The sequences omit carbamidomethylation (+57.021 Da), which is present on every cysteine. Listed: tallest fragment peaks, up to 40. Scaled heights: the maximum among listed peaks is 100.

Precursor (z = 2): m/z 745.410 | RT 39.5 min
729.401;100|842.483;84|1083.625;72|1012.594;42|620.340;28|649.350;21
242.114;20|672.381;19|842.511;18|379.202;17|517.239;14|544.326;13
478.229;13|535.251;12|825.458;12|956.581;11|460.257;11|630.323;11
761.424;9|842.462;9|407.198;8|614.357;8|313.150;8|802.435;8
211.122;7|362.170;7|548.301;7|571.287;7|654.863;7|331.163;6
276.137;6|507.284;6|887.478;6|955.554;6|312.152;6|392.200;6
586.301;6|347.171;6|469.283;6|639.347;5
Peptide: TSAFAGLLGQQVAAR, 99%
PTMs: none
Calculated monoisotopic mass: 1488.8049 Da
Intensity explained: 66%
Backbone bonds with an ion: 7 of 14
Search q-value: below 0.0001
Protein's organism: Brucella abortus
Observed mass: 1488.805 Da
Residues the ladder does not order: T1-F4, Q11-R15
Assigned peaks:
729.401;100 y7|842.483;84 y8|1083.625;72 y11|1012.594;42 y10|620.340;28 n/a|649.350;21 n/a
242.114;20 b3-H2O|672.381;19 y6|842.511;18 n/a|379.202;17 n/a|517.239;14 b6-H2O|544.326;13 y5
478.229;13 b5|535.251;12 b6|825.458;12 y8-NH3|956.581;11 n/a|460.257;11 n/a|630.323;11 b7-H2O
761.424;9 b8|842.462;9 n/a|407.198;8 b4|614.357;8 n/a|313.150;8 n/a|802.435;8 n/a
211.122;7 n/a|362.170;7 n/a|548.301;7 n/a|571.287;7 n/a|654.863;7 n/a|331.163;6 n/a
276.137;6 n/a|507.284;6 n/a|887.478;6 n/a|955.554;6 y9|312.152;6 n/a|392.200;6 n/a
586.301;6 n/a|347.171;6 internal AFAG|469.283;6 n/a|639.347;5 n/a

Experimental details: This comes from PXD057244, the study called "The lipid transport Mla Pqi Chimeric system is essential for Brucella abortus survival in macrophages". Source organism: Brucella abortus. Sample details: material: cell lysate; extract: Strep-tag affinity pull-down of MpcA (MagStrep XT beads). The sample was digested using trypsin. Acquired on timsTOF Pro.